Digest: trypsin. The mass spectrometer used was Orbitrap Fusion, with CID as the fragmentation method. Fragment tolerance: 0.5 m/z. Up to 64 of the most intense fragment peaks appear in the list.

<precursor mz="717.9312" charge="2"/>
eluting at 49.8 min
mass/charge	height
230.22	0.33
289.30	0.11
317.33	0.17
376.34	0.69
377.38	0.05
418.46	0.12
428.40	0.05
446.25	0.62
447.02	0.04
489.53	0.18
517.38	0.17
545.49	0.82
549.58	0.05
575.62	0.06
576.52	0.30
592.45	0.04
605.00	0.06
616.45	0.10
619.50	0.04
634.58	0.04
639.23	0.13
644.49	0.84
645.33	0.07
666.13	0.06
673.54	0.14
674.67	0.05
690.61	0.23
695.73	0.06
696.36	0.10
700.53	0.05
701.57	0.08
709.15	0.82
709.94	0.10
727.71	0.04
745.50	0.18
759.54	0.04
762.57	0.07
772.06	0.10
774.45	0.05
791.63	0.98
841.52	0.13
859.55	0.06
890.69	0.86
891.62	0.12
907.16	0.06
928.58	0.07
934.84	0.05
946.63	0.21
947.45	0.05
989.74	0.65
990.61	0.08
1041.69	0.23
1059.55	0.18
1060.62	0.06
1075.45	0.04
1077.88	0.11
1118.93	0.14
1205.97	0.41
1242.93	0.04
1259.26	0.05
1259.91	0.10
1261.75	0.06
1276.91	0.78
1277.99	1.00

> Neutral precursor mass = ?
The calculation (m/z − 1.00728) × 2 returns 1433.848 Da.

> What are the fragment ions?
y1 = 376.34, y2 = 489.53, y3 = 576.52, y4 = 690.61, y5 = 791.63, y6 = 890.69, y7 = 989.74, y8 = 1118.93, b1 = 317.33, b3 = 545.49, b4 = 644.49, b5 = 745.50, b6 = 859.55, b7 = 946.63, y4-NH3 = 673.54, b2-H2O = 428.40, b6-H2O = 841.52, b7-H2O = 928.58, b8-H2O = 1041.69, a1 = 289.30, a2 = 418.46, a3 = 517.38, b2 or y6 2+ = 446.25, precursor-H2O 2+ = 709.15, y1 M+1 = 377.38, b4 M+1 = 645.33, y4-NH3 M+1 = 674.67, y6 M+1 = 891.62, b7 M+1 = 947.45, y7 M+1 = 990.61

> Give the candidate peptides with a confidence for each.
(tmt)-SEVVTNSLK(tmt) (prob. 99%)

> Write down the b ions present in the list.
b1, b3, b4, b5, b6 and b7.